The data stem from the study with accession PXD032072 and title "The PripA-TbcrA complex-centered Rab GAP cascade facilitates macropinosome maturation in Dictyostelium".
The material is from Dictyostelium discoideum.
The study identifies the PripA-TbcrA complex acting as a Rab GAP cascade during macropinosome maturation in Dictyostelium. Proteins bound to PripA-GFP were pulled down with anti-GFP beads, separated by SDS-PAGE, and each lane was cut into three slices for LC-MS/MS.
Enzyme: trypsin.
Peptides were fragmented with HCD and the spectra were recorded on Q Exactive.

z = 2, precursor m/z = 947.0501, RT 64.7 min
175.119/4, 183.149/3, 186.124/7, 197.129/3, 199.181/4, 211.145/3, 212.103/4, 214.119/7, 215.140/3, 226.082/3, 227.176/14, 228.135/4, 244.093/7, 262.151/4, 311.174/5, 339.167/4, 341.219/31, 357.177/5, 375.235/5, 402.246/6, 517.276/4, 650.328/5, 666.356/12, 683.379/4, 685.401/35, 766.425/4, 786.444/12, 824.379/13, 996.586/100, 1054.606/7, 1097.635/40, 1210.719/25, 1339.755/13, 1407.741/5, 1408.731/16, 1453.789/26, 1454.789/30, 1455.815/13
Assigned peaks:
175.12  y1 +R
262.15  y2 +S
375.24  y3 +I
685.40  y6 +PNV
786.44  y7 +T
996.59  y9 +PL
1097.64  y10 +T
1210.72  y11 +L
1339.76  y12 +E
227.18  b2 +LL
341.22  b3 +N
683.38  b6 +VNE
199.18  a2
183.15  PL-CO internal
186.12  NV-CO internal
197.13  LT-H2O internal
211.15  PL internal
212.10  PN internal
214.12  NV internal
215.14  LT internal
226.08  NE-H2O internal
228.14  LN internal
244.09  NE internal
311.17  PNV internal
339.17  NEL-H2O internal
357.18  NEL internal
Peptide call: LLNVNELTPLTPNVISR
Conf.: 99%
Elemental formula: C84H145N23O26; Monoisotopic mass: 1892.0731 Da; Precursor error: +6.6 ppm; Intensity explained: 71%; Cleavages seen: 11 of 16; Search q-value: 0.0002